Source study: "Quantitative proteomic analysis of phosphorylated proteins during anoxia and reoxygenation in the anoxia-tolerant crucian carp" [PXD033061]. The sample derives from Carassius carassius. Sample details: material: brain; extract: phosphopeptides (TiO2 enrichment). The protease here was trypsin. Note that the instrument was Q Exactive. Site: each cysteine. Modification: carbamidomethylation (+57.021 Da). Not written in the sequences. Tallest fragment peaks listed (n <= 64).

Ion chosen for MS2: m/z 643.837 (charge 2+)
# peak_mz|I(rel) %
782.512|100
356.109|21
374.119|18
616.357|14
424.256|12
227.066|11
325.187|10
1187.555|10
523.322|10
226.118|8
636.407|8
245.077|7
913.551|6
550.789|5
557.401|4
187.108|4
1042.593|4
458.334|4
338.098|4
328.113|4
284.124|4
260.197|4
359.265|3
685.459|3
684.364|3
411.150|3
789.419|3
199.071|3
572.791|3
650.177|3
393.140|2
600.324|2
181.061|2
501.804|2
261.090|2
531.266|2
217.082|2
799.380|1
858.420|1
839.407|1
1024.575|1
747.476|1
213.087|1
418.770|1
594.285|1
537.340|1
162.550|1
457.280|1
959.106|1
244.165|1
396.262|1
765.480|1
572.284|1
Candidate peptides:
1) EDEMPQVVVLK (confident)
Modifications: none | Formula: C56H95N13O19S | Intensity explained: 73% | Cleavages seen: 8 of 10 | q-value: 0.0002 | Protein: Uncharacterized protein KIAA1143 homolog (kiaa1143, A0A6P6R2E8) | Location: 53-63 | Neutral mass: 1285.659 Da | Stretches of unproven order: E1-D2, L10-K11
Peak identities: a2 217.082, PQ internal 226.118, b2-H2O 227.066, b2 245.077, y2 260.197, EM internal 261.090, PQV internal 325.187, b3-H2O 356.109, y3 359.265, b3 374.119, PQVV internal 424.256, y8(2+) 457.280, y4 458.334, PQVVV internal 523.322, y5 557.401, PQVVVL internal 636.407, y6 685.459, y7-NH3 765.480, y7 782.512, y8 913.551, y9-H2O 1024.575, y9 1042.593